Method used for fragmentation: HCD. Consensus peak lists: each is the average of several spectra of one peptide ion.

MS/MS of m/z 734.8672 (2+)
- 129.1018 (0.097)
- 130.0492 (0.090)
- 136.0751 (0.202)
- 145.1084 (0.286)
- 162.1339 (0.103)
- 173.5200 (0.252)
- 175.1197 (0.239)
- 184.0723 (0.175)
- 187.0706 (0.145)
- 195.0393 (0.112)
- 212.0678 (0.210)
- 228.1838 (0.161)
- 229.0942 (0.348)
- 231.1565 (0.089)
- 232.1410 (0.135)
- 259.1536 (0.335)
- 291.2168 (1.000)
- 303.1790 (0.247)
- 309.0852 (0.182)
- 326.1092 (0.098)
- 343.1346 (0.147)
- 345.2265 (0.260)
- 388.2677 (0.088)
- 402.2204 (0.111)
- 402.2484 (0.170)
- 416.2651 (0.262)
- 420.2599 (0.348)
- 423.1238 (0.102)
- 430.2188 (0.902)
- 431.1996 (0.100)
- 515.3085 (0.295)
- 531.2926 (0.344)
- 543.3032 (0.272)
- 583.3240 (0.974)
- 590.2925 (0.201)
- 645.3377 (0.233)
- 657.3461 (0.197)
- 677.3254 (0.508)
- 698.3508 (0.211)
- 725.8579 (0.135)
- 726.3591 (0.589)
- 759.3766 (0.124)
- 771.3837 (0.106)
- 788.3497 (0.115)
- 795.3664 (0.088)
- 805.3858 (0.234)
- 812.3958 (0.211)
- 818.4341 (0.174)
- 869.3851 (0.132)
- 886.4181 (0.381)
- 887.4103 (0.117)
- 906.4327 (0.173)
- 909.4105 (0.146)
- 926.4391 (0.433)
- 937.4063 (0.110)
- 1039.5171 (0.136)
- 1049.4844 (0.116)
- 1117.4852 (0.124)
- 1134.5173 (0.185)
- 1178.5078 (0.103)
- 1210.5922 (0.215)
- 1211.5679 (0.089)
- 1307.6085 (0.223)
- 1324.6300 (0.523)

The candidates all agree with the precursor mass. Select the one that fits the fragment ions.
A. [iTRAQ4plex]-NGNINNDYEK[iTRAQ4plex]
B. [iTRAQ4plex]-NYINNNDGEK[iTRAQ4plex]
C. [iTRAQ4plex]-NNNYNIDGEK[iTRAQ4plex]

Answer: A

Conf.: very high, 99%
What each peak is:
- y1, 291.2168
- y3, 583.3240
- b3, 430.2188
- precursor-NH3++, 726.3591
- y6, 926.4391
- b7, 886.4181
- y2, 420.2599
- int. NN, 229.0942
- b1, 259.1536
- a4, 515.3085
- cleaved tag, 145.1084
- b4, 543.3032
- y9, 1210.5922
- y5, 812.3958
- y4, 698.3508
- imm Y, 136.0751
- b5, 657.3461
- y2-H2O, 402.2484
- y6-NH3, 909.4105
- y7, 1039.5171
- b7-NH3, 869.3851
- b7 M+1, 887.4103
- b8, 1049.4844
- a3, 402.2204
- b6, 771.3837
- a1, 231.1565
- y5-NH3, 795.3664